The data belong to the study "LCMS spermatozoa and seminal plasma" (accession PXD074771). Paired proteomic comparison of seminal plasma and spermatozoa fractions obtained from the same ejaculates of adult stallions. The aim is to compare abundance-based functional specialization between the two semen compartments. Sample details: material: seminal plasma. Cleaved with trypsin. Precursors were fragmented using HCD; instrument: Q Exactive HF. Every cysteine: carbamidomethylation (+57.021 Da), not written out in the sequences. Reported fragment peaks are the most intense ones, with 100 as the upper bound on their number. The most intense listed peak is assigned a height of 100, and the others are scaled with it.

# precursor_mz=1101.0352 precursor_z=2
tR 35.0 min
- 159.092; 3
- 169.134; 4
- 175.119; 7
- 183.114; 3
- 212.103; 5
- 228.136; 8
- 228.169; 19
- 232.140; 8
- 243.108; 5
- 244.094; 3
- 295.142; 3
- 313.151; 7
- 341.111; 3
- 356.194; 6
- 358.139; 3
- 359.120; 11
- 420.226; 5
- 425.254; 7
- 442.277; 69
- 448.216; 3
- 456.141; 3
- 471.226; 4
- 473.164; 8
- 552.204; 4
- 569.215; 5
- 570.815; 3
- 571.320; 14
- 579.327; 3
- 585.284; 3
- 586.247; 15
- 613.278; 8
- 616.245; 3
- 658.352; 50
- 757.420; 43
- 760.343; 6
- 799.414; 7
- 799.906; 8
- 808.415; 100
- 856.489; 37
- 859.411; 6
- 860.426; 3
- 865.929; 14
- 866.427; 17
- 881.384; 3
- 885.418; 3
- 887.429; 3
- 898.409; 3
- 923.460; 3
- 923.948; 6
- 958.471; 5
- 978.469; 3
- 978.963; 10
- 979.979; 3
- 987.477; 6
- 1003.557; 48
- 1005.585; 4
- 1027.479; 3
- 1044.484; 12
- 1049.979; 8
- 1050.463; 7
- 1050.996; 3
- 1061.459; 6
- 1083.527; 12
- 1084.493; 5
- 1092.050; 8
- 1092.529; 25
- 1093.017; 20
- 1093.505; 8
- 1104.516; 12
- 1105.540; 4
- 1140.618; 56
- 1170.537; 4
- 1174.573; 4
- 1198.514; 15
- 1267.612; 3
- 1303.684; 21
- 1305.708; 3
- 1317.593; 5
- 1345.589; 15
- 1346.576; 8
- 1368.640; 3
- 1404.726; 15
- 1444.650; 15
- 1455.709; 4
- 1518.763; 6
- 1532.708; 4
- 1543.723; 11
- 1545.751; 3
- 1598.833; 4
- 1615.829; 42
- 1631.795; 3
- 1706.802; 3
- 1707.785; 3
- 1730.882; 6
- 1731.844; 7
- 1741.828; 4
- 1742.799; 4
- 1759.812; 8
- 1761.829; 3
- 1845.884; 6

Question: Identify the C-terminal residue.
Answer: That is arginine (R).

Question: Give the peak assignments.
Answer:
175.119	y1+
232.140	y2+
442.277	y4+
571.320	y5+
658.352	y6+
757.420	y7+
856.489	y8+
1003.557	y9+
1140.618	y10+
570.815	y10++
1303.684	y11+
1404.726	y12+
1518.763	y13+
1615.829	y14+
808.415	y14++
865.929	y15++
1845.884	y16+
987.477	y17++
1044.484	y18++
228.136	b2+
356.194	b3+
471.226	b4+
586.247	b5+
1061.459	b9+
1198.514	b10+
1345.589	b11+
1444.650	b12+
1543.723	b13+
1759.812	b15+
425.254	y4-NH3+
799.414	y14-H2O++
799.906	y14-NH3++
978.469	y17-H2O++
978.963	y17-NH3++
569.215	b5-NH3+
1317.593	a11+
1092.529	precursor-NH3++
212.103	internal-PN
243.108	internal-NQ
244.094	internal-QD
295.142	internal-PNT-H2O
313.151	internal-PNT
358.139	internal-NQD
359.120	internal-QDD
473.164	internal-NQDD
613.278	internal-PNTYH
760.343	internal-PNTYHF
866.427	y15++ isotope

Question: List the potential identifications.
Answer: LNQDDPNTYHFVVSEPLGR (confidence 0.99)

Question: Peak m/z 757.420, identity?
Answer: m/z 757.420 is due to y7+, that is, the last 7 residues (VSEPLGR), charge 1+.

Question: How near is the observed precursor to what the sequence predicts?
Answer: The theoretical value, m/z 1101.0347, yields a relative error of +0.4 ppm.

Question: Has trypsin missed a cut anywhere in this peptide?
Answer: Missed sites: 0.